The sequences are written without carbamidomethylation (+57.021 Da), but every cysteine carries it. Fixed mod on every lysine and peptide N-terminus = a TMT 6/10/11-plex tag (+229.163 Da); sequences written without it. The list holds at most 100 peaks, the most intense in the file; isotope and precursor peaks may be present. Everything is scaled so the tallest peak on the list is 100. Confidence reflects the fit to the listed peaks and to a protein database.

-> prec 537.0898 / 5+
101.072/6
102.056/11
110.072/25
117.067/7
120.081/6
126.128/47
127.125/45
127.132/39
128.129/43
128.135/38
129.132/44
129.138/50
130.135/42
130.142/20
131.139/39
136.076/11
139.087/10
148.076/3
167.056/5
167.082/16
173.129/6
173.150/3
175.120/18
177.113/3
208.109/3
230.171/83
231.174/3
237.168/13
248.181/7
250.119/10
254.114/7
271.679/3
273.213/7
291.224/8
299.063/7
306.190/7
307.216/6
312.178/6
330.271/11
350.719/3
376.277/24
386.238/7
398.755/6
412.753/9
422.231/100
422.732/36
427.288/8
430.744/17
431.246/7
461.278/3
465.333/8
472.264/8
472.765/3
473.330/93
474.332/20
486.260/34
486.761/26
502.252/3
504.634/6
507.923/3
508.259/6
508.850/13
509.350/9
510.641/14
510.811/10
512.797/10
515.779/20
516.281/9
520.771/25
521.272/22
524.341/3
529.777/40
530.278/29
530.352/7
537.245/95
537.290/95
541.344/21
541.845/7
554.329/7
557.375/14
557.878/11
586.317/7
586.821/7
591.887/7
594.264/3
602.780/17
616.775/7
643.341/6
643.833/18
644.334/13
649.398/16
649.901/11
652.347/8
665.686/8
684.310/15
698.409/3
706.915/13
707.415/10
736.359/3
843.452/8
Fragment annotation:
- y1, 376.277
- y2, 473.330
- y2++, 237.168
- y4++, 465.333
- y5++, 508.850
- y6++, 557.375
- b6, 843.452
- b6++, 422.231
- b7++, 486.260
- b8++, 529.777
- b9++, 586.317
- b10++, 643.833
- y7-H3PO4++, 591.887
- y8-H3PO4++, 649.398
- y9-H3PO4++, 706.915
- b8-H2O++, 520.771
- Imm-Q, 101.072
- tag ion, 230.171
- tag reporter, 126.128
- tag reporter, 127.125
- tag reporter, 127.132
- tag reporter, 128.129
- tag reporter, 128.135
- tag reporter, 129.132
- tag reporter, 129.138
- tag reporter, 130.135
- tag reporter, 130.142
- tag reporter, 131.139
- tag ion isotope, 231.174
- b6++ isotope, 422.732
- y2 isotope, 474.332
- b7++ isotope, 486.761
- y5++ isotope, 509.350
- b8-H2O++ isotope, 521.272
- b8++ isotope, 530.278
- y6++ isotope, 557.878
- b9++ isotope, 586.821
- b10++ isotope, 644.334
- y8-H3PO4++ isotope, 649.901
- y9-H3PO4++ isotope, 707.415
Proposed peptide: RSPSADQSLDDS(ph)PSKVPK
Certainty: very high, 98%
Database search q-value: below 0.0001
Order not fixed by the main ion series: R1-D6, D11-S12, K15-V16

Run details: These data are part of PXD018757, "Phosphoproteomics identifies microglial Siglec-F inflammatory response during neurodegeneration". Species of origin: Mus musculus. Sample conditions: method: TMT labelled, phosphopeptide enrichment, LC-MS/MS. enzyme=trypsin. Ions fragmented via HCD.